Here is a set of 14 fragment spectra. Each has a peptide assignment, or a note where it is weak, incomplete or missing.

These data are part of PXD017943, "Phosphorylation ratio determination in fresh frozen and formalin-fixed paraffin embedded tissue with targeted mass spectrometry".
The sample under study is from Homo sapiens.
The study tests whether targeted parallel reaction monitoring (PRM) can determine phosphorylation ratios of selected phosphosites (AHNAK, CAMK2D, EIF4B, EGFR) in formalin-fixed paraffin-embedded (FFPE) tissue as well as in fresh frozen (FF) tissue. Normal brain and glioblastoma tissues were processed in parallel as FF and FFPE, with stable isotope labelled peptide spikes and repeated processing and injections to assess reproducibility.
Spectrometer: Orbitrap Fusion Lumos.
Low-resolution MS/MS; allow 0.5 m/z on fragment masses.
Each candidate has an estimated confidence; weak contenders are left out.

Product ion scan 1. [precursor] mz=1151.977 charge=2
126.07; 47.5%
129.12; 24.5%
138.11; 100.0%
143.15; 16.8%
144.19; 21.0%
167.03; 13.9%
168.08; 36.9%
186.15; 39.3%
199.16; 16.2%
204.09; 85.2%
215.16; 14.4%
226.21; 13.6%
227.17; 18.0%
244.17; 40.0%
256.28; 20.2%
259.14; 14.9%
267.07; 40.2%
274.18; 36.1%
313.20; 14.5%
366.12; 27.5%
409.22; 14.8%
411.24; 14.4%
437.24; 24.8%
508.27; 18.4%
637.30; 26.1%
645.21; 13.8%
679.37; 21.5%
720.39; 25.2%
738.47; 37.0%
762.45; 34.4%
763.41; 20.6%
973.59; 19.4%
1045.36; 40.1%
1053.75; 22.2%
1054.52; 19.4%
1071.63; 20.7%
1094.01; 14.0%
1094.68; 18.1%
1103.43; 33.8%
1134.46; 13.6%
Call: unassigned
Precursor neutral mass: 2301.939 Da

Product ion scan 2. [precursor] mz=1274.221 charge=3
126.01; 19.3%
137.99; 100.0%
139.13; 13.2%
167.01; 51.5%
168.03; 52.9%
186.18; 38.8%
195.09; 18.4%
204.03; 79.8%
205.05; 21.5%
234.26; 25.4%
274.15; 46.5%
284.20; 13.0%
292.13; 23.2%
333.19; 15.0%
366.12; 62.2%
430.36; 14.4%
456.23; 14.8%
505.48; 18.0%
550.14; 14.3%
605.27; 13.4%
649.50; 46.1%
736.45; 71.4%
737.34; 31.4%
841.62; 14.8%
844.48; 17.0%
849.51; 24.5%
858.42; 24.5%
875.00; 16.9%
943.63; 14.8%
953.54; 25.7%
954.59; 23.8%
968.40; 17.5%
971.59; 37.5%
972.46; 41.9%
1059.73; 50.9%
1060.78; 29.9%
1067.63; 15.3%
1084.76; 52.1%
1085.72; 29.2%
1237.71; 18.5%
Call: unidentified
Precursor neutral mass: 3819.641 Da

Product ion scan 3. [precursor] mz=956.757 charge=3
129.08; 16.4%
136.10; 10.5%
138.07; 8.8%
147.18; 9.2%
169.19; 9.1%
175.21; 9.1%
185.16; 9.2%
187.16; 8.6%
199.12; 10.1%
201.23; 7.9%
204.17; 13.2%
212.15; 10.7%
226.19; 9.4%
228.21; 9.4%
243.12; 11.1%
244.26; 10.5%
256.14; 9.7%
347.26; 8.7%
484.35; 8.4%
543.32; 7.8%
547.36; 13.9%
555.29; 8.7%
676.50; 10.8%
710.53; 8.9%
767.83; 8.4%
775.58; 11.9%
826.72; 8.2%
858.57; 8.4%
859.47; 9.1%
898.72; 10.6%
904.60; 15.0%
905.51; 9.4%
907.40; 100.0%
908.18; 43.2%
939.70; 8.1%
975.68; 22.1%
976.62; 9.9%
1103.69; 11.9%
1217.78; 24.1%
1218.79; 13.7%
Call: unidentified
Precursor neutral mass: 2867.249 Da

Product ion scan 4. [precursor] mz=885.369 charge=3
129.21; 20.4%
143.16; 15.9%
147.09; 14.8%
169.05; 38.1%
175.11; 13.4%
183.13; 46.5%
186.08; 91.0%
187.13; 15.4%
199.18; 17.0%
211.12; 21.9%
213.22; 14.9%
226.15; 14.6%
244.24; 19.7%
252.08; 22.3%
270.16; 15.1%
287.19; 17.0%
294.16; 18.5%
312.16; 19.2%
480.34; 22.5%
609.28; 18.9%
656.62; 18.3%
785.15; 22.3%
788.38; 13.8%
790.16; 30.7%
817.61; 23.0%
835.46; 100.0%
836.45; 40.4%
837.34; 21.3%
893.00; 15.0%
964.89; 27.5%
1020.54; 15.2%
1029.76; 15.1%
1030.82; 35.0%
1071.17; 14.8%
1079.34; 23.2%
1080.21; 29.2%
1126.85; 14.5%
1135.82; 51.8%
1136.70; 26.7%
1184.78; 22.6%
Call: no peptide assigned
Precursor neutral mass: 2653.085 Da

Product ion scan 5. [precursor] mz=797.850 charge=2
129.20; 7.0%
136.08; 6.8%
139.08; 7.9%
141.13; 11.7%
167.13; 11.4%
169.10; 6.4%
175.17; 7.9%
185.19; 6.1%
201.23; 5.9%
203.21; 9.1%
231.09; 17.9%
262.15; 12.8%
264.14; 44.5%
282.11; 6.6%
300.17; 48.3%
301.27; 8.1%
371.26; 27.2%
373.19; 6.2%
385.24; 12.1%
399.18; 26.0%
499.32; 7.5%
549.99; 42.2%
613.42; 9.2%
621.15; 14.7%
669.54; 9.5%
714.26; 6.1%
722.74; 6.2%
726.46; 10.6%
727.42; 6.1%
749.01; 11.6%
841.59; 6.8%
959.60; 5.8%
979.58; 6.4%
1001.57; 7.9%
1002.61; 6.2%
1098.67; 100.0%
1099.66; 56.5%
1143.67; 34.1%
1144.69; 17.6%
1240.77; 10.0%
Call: TES(ph)VPC(cam)DINNPLR
Est. probability: 0.95
Molecular formula: C62H104N19O26PS; Intensity explained: 58%; Precursor neutral mass: 1593.685 Da
Matched peaks:
| m/z | ion |
|---|---|
| 1098.67 | y9 |
| 1099.66 | y9 M+1 |
| 300.17 | b3-H3PO4 |
| 549.99 | y9++ |
| 399.18 | b4-H3PO4 |
| 231.09 | b2 |
| 385.24 | y3 |
| 749.01 | parent-H3PO4++ |
| 726.46 | y6 |
| 613.42 | y5 |
| 203.21 | a2 |
| 175.17 | y1 |
| 1001.57 | y8 |
| 499.32 | y4 |
| 841.59 | y7 |
| 1002.61 | y8 M+1 |
| 727.42 | y6 M+1 |

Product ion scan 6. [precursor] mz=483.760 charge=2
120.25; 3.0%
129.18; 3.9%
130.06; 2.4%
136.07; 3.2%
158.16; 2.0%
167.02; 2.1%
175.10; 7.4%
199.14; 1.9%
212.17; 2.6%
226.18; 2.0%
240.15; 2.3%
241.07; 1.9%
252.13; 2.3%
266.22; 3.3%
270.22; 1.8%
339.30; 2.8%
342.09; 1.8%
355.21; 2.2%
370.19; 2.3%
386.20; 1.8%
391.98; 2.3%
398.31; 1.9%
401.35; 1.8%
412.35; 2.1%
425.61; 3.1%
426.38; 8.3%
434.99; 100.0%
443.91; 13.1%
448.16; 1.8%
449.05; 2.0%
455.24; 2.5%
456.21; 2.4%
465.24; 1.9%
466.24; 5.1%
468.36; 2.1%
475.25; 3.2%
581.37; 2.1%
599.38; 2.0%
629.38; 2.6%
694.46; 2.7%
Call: none found
Precursor neutral mass: 965.505 Da

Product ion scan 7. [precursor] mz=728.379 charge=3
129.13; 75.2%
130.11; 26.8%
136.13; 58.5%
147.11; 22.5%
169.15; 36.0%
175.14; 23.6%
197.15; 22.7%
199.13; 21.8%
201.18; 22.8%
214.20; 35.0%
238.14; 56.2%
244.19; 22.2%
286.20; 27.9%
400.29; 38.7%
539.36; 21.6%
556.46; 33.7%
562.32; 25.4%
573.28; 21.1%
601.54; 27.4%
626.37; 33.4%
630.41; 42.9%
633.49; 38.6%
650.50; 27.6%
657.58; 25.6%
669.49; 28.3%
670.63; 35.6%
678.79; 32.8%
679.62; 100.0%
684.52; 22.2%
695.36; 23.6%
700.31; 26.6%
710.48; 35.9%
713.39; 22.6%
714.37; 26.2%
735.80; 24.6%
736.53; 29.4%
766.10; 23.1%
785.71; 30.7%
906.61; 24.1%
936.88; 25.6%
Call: VNNSSLIGVGYTQT(ph)LRPGVK
Est. probability: 0.55
Alternatives: VNNSSLIGVGYT(ph)QTLRPGVK, 0.40
Precursor neutral mass: 2182.115 Da
Matched peaks, taking the likeliest candidate:
| m/z | ion |
|---|---|
| 679.62 | y13-H3PO4++ |
| 129.13 | y1-H2O |
| 136.13 | imm(Y) |
| 400.29 | y4 |
| 710.48 | b7-H2O |
| 214.20 | b2 |
| 556.46 | y5 |
| 669.49 | y6 |
| 286.20 | y3-NH3 |
| 650.50 | y11++ |
| 601.54 | y11-H3PO4++ |
| 700.31 | y12++ |
| 936.88 | y18-H3PO4++ |
| 657.58 | y18+++ |
| 197.15 | b2-NH3 |
| 147.11 | y1 |
| 539.36 | y5-NH3 |

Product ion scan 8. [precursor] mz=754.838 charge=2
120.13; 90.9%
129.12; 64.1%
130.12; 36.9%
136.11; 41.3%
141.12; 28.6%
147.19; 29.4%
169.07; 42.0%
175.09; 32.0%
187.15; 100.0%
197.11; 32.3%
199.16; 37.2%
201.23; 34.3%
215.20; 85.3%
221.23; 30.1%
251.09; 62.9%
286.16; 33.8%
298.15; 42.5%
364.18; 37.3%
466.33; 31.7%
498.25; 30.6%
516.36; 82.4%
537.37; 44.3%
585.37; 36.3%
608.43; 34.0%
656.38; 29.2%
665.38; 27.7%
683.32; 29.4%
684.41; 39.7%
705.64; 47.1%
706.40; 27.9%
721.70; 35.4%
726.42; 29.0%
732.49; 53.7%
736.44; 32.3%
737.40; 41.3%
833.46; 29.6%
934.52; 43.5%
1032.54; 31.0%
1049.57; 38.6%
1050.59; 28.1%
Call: LTFDTTFS(ph)PNTGK
Est. probability: 0.98
Molecular formula: C64H98N15O25P; Intensity explained: 52%; Precursor neutral mass: 1507.661 Da
Matched peaks:
| m/z | ion |
|---|---|
| 187.15 | a2 |
| 120.13 | imm(F) |
| 215.20 | b2 |
| 516.36 | y5 |
| 129.12 | y1-H2O |
| 732.49 | y7-H3PO4 |
| 705.64 | parent-H3PO4++ |
| 934.52 | y9-H3PO4 |
| 1049.57 | y10-H3PO4 |
| 585.37 | y6-H3PO4 |
| 197.11 | b2-H2O |
| 466.33 | y8++ |
| 1032.54 | y9 |
| 833.46 | y8-H3PO4 |
| 683.32 | y6 |
| 147.19 | y1 |
| 1050.59 | y10-H3PO4 M+1 |
| 665.38 | y6-H2O |

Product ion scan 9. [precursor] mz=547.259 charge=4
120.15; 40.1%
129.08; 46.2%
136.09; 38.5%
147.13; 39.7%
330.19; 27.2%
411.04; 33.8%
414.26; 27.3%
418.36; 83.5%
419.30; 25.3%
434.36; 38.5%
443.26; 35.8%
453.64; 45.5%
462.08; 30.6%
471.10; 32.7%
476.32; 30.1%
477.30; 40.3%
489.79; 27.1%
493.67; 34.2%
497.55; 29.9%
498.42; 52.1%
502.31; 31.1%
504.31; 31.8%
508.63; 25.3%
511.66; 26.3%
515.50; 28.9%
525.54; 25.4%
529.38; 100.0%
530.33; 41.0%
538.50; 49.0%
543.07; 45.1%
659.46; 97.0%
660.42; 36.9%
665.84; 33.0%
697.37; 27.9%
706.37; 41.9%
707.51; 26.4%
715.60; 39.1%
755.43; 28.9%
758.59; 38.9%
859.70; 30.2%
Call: unassigned
Precursor neutral mass: 2185.007 Da

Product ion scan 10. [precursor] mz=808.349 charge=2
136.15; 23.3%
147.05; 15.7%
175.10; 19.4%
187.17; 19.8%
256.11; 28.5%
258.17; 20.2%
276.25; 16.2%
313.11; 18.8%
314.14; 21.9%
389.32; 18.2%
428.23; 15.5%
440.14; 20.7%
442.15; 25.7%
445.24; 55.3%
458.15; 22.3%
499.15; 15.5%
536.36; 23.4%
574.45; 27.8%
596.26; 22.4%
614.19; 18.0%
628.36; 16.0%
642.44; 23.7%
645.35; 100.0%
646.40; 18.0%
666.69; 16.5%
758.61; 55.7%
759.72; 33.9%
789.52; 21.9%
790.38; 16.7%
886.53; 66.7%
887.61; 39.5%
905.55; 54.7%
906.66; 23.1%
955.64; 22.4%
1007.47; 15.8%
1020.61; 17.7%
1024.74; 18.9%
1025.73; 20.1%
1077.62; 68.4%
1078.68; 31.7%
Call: EDSGSSS(ph)PPGVFLEK
Est. probability: 0.75
Alternatives: EDSGSS(ph)SPPGVFLEK, 0.10; EDSGS(ph)SSPPGVFLEK, 0.10
Precursor neutral mass: 1614.683 Da
Matched peaks, taking the likeliest candidate:
| m/z | ion |
|---|---|
| 886.53 | y8 |
| 887.61 | y8 M+1 |
| 536.36 | y4 |
| 955.64 | y9-H3PO4 |
| 458.15 | b5-H2O |
| 314.14 | b3-H2O |
| 789.52 | y7 |
| 258.17 | y2-H2O |
| 389.32 | y3 or b4 |
| 276.25 | y2 |
| 147.05 | y1 |

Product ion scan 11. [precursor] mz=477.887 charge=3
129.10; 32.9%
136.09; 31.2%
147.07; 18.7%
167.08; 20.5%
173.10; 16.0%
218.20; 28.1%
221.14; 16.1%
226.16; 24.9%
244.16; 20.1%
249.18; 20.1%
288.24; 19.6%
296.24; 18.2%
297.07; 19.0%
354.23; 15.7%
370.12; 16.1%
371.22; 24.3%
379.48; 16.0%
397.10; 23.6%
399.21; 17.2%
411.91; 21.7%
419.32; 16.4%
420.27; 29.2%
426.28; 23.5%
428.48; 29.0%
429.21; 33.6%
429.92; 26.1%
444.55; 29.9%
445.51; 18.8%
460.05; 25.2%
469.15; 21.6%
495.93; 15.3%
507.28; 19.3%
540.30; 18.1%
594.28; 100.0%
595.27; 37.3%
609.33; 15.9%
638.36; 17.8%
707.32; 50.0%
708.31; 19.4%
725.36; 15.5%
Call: RSS(ph)LNSISSSDAK
Est. probability: 0.65
Alternatives: RS(ph)SLNSISSSDAK, 0.30
Precursor neutral mass: 1430.639 Da
Matched peaks, taking the likeliest candidate:
| m/z | ion |
|---|---|
| 594.28 | y6 |
| 707.32 | y7 |
| 595.27 | y6 M+1 |
| 129.10 | a1 or y1-H2O |
| 420.27 | y4 |
| 218.20 | y2 |
| 226.16 | b2-H2O |
| 426.28 | b4-H3PO4 |
| 167.08 | y3++ |
| 244.16 | b2 |
| 708.31 | y7 M+1 |
| 507.28 | y5 |
| 147.07 | y1 |
| 540.30 | b5-H3PO4 |
| 638.36 | b5 or y12++ |
| 354.23 | y7++ or b6-H2O++ |
| 725.36 | b6 |

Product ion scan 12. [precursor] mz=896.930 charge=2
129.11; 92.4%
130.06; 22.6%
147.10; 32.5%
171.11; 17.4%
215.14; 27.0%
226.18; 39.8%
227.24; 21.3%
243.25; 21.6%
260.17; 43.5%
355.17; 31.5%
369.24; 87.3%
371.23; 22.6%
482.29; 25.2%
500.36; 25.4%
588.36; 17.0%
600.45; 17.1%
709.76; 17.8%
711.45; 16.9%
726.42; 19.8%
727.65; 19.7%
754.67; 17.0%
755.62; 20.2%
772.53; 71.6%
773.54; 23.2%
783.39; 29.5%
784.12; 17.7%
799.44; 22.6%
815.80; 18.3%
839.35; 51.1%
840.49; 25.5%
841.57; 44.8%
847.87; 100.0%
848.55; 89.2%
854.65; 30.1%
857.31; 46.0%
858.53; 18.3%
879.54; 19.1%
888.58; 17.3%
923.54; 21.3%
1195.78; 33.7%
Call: LGAGGGSPEKS(ph)PSAQELK
Est. probability: 0.95
Molecular formula: C72H122N21O30P; Intensity explained: 50%; Precursor neutral mass: 1791.845 Da
Matched peaks:
| m/z | ion |
|---|---|
| 847.87 | parent-H3PO4++ |
| 129.11 | y1-H2O |
| 772.53 | y7 |
| 841.57 | y8-H3PO4 |
| 260.17 | y2 |
| 1195.78 | y11-H3PO4 |
| 147.10 | y1 |
| 854.65 | b10 |
| 500.36 | b7 |
| 482.29 | b7-H2O |
| 773.54 | y7 M+1 |
| 371.23 | y3-H2O |
| 243.25 | y2-NH3 |
| 923.54 | b11-H3PO4 |
| 755.62 | y7-NH3 |
| 726.42 | b9 |
| 171.11 | b2 |
| 588.36 | y5 |

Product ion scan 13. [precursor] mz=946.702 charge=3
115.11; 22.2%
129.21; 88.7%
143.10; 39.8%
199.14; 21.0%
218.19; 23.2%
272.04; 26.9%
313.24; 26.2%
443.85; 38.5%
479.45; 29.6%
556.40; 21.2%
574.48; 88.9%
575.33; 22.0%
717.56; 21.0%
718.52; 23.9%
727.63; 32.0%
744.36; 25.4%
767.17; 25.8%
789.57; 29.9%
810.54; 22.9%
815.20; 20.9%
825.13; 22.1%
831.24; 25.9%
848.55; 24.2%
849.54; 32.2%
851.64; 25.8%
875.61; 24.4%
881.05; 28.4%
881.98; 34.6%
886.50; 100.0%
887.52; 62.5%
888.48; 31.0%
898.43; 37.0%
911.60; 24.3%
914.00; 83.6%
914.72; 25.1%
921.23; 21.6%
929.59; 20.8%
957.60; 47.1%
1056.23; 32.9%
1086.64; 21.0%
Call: no confident match
Precursor neutral mass: 2837.084 Da

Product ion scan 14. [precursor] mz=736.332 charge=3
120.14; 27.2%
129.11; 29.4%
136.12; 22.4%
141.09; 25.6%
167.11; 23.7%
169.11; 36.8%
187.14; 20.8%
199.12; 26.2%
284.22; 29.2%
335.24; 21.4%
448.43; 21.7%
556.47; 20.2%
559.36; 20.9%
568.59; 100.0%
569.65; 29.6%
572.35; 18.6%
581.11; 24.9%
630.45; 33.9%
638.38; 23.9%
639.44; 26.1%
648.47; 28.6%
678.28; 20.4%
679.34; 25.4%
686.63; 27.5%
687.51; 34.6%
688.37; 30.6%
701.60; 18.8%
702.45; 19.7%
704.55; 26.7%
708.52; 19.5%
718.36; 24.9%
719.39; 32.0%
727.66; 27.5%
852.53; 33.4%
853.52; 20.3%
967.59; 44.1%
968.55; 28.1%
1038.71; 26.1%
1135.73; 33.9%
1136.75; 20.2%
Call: not identified
Precursor neutral mass: 2205.974 Da